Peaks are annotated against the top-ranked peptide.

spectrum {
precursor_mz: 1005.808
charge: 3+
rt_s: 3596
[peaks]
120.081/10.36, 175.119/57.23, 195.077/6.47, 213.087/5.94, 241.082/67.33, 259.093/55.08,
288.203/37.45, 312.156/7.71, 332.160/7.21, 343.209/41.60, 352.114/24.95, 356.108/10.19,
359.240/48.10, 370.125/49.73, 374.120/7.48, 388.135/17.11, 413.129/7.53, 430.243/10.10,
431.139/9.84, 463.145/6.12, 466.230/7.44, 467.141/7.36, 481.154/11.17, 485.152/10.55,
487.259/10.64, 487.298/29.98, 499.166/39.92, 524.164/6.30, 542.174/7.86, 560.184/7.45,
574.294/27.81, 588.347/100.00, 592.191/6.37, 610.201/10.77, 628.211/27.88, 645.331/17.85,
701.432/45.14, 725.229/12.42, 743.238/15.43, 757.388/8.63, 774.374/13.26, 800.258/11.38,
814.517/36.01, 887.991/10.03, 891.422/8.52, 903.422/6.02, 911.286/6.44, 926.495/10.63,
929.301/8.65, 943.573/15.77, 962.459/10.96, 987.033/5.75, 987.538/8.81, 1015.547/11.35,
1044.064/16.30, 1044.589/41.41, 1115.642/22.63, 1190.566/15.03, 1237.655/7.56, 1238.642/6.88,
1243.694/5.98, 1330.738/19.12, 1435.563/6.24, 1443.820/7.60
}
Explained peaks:
m/z 175.119: y1 +R
m/z 288.203: y2 +L
m/z 359.240: y3 +A
m/z 487.298: y4 +Q
m/z 588.347: y5 +T
m/z 701.432: y6 +I
m/z 814.517: y7 +L
m/z 1115.642: y10 +ATE
m/z 1243.694: y11 +Q
m/z 1330.738: y12 +S
m/z 1443.820: y13 +L
m/z 887.991: y16^2+ +PAY
m/z 987.033: y18^2+ +PT
m/z 1015.547: y19^2+ +G
m/z 1044.064: y20^2+ +G
m/z 241.082: b2 +(-17.03)-QE
m/z 370.125: b3 +E
m/z 499.166: b4 +E
m/z 628.211: b5 +E
m/z 743.238: b6 +D
m/z 800.258: b7 +G
m/z 929.301: b8 +E
m/z 352.114: b3-H2O
m/z 481.154: b4-H2O
m/z 610.201: b5-H2O
m/z 725.229: b6-H2O
m/z 911.286: b8-H2O
m/z 213.087: a2
m/z 259.093: internal EE
m/z 332.160: internal PAY
m/z 356.108: internal EED-H2O
m/z 374.120: internal EED
m/z 388.135: internal EEE
m/z 431.139: internal EEDG
m/z 987.538: y18^2+ iso1
Suggested sequence: (-17.03)-QEEEEDGEGGPTPAYLSQATELITQALR
How sure: confident
Modified residues: cyclisation to pyroglutamate on the N-terminus | Chemical formula: C128H199N33O51 | Matched intensity: 71% | Cleavages seen: 21 of 27 | Order not fixed by the main ion series: Q1-E2, P11-T12, P13-Y15, A19-E21

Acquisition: Derived from Homo sapiens. Peptide fragmentation: HCD.